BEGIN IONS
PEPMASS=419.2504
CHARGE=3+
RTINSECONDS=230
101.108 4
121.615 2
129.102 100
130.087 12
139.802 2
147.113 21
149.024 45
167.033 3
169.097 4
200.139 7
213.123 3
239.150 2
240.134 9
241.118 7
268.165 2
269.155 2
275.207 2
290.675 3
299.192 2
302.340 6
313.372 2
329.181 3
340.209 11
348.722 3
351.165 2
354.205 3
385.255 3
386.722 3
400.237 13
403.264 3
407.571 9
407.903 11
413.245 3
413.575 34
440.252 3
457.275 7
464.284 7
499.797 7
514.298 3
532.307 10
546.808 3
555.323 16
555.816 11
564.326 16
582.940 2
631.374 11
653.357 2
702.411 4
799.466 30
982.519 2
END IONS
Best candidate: KEAKPAVEQKK (secure, 99%)
Formula: C55H98N16O17
Calculated mass: 1254.7296 Da
Share of listed intensity explained: 77%
Backbone bonds with an ion: 10 of 10
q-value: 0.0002
Neutral mass: 1254.729 Da
Peaks accounted for:
| m/z | ion |
|---|---|
| 147.113 | y1 |
| 275.207 | y2 |
| 403.264 | y3 |
| 532.307 | y4 |
| 631.374 | y5 |
| 702.411 | y6 |
| 799.466 | y7 |
| 400.237 | y7 2+ |
| 464.284 | y8 2+ |
| 499.797 | y9 2+ |
| 564.326 | y10 2+ |
| 329.181 | b3 |
| 457.275 | b4 |
| 555.323 | b10 2+ |
| 129.102 | y1-H2O |
| 130.087 | y1-NH3 |
| 385.255 | y3-H2O |
| 514.298 | y4-H2O |
| 555.816 | y10-NH3 2+ |
| 240.134 | b2-H2O |
| 241.118 | b2-NH3 |
| 440.252 | b4-NH3 |
| 269.155 | b5-NH3 2+ |
| 354.205 | b7-NH3 2+ |
| 546.808 | b10-NH3 2+ |
| 101.108 | a1 |
| 413.245 | precursor-H2O 3+ |
| 413.575 | precursor-NH3 3+ |
| 169.097 | internal PA |
| 200.139 | internal AK |
| 268.165 | internal PAV |
| 653.357 | internal PAVEQK |

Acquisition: Digestion was done with trypsin.